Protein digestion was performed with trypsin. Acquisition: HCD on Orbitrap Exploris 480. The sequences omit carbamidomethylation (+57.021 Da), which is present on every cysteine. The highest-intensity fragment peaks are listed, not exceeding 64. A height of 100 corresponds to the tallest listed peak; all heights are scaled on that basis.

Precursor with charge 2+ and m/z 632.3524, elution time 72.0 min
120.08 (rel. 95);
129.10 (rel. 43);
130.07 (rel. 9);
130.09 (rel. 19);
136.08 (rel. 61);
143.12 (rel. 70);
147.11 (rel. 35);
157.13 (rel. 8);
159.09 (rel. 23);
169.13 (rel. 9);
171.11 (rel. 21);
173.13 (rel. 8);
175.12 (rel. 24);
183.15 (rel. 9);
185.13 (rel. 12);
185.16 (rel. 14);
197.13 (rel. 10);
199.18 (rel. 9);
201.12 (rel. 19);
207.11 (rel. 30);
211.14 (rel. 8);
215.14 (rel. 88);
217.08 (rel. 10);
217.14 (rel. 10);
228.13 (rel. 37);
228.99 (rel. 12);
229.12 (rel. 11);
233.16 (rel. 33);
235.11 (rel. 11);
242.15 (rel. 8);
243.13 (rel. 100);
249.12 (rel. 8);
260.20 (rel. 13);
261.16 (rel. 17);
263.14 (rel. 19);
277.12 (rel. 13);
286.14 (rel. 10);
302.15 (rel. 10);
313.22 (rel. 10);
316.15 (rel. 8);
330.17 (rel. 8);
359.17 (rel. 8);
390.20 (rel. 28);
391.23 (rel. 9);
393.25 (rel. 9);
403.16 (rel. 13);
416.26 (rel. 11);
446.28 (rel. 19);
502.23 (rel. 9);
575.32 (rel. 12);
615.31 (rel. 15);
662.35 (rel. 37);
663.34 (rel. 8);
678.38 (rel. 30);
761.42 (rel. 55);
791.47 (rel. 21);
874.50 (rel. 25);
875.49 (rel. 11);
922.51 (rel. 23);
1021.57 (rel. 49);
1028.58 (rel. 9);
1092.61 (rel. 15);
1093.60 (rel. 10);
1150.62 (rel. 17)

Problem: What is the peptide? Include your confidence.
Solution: IEFIVSEWIK
Reliability: 0.99

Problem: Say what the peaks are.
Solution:
147.11	y1
260.20	y2
446.28	y3
575.32	y4
662.35	y5
761.42	y6
874.50	y7
1021.57	y8
1150.62	y9
243.13	b2
390.20	b3
129.10	y1-H2O
130.09	y1-NH3
215.14	a2
217.08	internal-SE
233.16	internal-FI-CO
249.12	internal-EF-CO
261.16	internal-FI
277.12	internal-EF
316.15	internal-VSE
403.16	internal-SEW
502.23	internal-VSEW
120.08	imm F
159.09	imm W

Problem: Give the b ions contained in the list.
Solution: b2 and b3.

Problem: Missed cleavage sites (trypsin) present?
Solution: The peptide contains none.

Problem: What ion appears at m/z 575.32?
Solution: That's y4 at m/z 575.32, in other words the last 4 residues (EWIK), charge 1+.